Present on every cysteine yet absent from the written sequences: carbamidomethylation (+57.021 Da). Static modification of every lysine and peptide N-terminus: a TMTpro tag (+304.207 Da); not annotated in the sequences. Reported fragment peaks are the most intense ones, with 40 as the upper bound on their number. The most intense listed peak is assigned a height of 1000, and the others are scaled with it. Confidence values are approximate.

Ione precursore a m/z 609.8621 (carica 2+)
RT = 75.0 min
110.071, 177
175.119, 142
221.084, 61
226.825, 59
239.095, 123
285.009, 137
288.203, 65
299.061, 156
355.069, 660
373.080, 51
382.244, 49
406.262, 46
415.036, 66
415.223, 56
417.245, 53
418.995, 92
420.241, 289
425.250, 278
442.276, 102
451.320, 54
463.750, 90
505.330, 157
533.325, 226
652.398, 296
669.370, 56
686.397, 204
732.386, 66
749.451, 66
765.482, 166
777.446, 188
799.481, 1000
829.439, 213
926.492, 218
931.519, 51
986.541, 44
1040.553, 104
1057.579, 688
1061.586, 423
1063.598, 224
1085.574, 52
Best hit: DIPFPGLR (confidence 99%)
Modifications: only the fixed ones | Error: +0.3 ppm | Backbone bonds with an ion: 5 of 7 | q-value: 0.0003 | Measured neutral mass: 1217.710 Da | Residues the ladder does not order: P3-F4, P5-G6
Annotated peaks:
- y1, 175.119
- y2, 288.203
- b1, 420.241
- y4-NH3, 425.250
- y4, 442.276
- a2, 505.330
- b2, 533.325
- y6-NH3, 669.370
- y6, 686.397
- a4, 749.451
- b4, 777.446
- y7, 799.481
- b6, 931.519

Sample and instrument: Proteolysis: trypsin. MS instrument: Orbitrap Fusion Lumos.